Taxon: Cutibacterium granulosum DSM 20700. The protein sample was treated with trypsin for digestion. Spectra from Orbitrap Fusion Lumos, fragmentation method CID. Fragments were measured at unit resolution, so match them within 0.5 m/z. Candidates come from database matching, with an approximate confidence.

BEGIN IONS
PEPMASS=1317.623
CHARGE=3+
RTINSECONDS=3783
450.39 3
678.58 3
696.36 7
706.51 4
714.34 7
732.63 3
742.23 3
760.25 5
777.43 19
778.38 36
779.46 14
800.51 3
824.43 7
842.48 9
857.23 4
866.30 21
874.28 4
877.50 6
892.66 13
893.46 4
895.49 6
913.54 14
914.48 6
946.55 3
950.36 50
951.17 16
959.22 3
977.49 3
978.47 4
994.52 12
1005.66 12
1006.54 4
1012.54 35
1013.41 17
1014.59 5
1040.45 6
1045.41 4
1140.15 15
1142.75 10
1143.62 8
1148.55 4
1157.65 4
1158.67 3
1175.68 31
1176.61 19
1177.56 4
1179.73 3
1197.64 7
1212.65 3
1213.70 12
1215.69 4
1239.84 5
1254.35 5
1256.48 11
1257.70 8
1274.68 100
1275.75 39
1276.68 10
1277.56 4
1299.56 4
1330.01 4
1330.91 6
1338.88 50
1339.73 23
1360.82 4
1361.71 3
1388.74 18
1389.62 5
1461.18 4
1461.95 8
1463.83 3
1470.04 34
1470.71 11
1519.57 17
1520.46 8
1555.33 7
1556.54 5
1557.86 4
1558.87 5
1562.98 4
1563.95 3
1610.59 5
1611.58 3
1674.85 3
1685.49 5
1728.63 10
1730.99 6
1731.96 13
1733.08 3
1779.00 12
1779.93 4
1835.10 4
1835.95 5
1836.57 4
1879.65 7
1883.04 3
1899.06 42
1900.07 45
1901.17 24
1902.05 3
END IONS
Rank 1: unassigned
Neutral mass: 3949.847 Da